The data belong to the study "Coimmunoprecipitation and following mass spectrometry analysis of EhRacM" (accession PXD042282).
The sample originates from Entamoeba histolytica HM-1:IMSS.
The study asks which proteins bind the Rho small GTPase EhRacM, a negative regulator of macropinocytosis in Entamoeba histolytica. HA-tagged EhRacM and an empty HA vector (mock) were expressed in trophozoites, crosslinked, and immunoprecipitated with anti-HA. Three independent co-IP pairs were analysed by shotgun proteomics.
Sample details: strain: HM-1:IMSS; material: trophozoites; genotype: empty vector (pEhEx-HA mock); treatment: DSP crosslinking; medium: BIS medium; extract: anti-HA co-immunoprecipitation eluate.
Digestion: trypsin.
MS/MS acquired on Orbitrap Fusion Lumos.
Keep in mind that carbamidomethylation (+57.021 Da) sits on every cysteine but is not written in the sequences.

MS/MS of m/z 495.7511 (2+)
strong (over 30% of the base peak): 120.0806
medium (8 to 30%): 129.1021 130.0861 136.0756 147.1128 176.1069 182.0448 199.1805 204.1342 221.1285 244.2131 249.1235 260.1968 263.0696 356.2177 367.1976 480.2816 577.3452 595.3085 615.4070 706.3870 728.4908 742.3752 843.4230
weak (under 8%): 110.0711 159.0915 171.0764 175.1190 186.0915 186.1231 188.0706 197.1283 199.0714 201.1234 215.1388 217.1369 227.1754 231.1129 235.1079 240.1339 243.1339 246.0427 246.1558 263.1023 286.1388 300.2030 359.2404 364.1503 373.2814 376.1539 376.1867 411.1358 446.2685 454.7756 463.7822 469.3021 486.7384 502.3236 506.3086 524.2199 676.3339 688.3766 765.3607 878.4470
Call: FTFDIYGK
Match probability: 99%
Mods: none
Chemical formula: C49H67N9O13
Precursor mass error: +1.8 ppm
Explained intensity: 51%
Bonds covered: 7 of 7
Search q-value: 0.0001
Source protein: PH domain containing protein (EHI_188950, C4M2W2)
Protein positions: 422-429
Neutral mass: 989.488 Da
Order not fixed by the main ion series: none
Peaks accounted for: 120.08 [immonium F] | 129.10 [y1-H2O] | 130.09 [y1-NH3] | 136.08 [immonium Y] | 147.11 [y1] | 186.12 [y2-H2O] | 204.13 [y2] | 221.13 [a2] | 231.11 [b2-H2O] | 235.11 [int. FD-CO] | 249.12 [b2] | 263.10 [int. FD] | 364.15 [int. TFD] | 367.20 [y3] | 376.19 [int. FDI] | 480.28 [y4] | 595.31 [y5] | 742.38 [y6] | 843.42 [y7]